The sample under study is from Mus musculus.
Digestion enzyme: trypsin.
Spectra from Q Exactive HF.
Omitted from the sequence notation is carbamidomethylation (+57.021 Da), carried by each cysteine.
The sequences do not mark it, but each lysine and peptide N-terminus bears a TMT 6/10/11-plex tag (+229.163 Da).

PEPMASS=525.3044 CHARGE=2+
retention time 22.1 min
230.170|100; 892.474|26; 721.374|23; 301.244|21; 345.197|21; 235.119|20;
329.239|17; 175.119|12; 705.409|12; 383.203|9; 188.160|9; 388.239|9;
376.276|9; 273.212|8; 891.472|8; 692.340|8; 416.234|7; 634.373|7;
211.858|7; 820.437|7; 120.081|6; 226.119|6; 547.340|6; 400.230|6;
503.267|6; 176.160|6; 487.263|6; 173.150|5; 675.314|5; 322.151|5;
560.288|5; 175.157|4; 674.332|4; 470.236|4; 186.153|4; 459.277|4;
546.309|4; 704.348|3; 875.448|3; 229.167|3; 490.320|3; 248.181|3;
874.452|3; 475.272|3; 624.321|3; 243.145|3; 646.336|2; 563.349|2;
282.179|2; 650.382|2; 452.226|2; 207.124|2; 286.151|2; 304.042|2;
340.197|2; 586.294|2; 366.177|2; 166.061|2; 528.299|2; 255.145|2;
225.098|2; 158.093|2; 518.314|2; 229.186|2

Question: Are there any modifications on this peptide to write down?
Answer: No modification to report.

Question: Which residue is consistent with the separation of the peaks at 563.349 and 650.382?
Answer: Subtraction gives 87.033, which matches the residue mass of serine (S) (87.032).

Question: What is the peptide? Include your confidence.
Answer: VPHSPQR (98%)

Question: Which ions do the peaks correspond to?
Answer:
158.09,y1-NH3
175.12,y1
230.17,cleaved tag
286.15,y2-NH3
301.24,a1
322.15,int(PHS)
329.24,b1
383.20,y3-NH3
400.23,y3
470.24,y4-NH3
487.26,y4
563.35,b3
624.32,y5
650.38,b4
704.35,y6-NH3
721.37,y6

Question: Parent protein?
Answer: 3-hydroxyanthranilate 3,4-dioxygenase (Haao, Q78JT3), residues 89 to 95.

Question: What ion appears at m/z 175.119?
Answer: The peak at m/z 175.119 belongs to y1, i.e. the last residue (R), charge 1+.

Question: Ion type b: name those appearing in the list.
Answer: b1, b3 and b4.